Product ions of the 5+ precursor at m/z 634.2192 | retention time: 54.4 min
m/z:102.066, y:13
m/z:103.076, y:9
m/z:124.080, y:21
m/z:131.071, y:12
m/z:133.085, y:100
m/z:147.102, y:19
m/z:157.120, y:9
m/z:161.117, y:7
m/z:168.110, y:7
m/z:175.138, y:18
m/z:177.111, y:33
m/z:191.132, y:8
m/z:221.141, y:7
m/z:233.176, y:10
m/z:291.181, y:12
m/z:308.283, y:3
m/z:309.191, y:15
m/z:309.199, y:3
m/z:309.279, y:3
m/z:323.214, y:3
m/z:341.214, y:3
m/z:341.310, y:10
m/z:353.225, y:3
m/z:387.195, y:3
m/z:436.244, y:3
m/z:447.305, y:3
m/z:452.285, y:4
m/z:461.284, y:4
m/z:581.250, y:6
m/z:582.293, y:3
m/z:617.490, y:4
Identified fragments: none made
Interpretation: not identified

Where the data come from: The sample is from Felis catus. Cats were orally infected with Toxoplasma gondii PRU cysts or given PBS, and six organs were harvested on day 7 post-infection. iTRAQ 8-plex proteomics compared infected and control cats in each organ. Recorded for this sample: time: 7 days post-infection. For digestion, trypsin was used. The mass spectrometer used for acquisition was TripleTOF 5600.